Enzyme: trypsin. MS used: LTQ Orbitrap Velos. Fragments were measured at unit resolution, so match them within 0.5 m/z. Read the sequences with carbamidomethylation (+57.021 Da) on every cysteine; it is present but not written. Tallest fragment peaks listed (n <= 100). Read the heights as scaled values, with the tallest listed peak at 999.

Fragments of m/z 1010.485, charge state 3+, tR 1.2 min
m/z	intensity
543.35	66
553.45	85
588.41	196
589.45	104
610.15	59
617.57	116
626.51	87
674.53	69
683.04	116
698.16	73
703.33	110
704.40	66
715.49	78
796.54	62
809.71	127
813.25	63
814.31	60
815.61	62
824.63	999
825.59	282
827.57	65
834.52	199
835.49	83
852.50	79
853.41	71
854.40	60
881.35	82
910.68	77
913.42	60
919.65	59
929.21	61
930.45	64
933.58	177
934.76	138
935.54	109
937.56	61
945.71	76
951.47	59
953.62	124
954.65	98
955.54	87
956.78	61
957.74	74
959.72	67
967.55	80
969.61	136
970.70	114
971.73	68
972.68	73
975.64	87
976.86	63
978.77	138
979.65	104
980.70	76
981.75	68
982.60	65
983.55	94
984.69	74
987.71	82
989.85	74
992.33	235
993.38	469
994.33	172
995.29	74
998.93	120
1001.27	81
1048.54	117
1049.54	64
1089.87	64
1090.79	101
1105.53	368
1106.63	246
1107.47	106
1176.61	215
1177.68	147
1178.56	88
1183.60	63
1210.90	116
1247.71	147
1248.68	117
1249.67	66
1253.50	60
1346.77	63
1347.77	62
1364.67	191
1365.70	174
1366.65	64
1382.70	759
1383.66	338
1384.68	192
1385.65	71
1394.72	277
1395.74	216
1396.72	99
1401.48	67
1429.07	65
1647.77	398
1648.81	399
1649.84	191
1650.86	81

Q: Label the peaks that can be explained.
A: 588.41: y4, 703.33: y5, 834.52: y6, 933.58: y7, 1048.54: y8, 1105.53: y9, 553.45: y9++, 1176.61: y10, 1247.71: y11, 1394.72: y12, 1647.77: y15, 824.63: y15++, 1210.90: y23++, 852.50: b9, 953.62: b10, 1382.70: b14, 1346.77: b27++, 1364.67: b14-H2O, 683.04: b14-H2O++, 809.71: b17-H2O++, 835.49: y6 iso1, 1049.54: y8 iso1, 1106.63: y9 iso1, 1177.68: y10 iso1, 1248.68: y11 iso1, 1365.70: b14-H2O iso1, 1383.66: b14 iso1, 1395.74: y12 iso1, 1648.81: y15 iso1

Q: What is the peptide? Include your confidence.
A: VQSGTHGNATQTSIPGVFAAGDVMDHIYR
Confidence: 0.99

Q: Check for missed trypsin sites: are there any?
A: None were missed.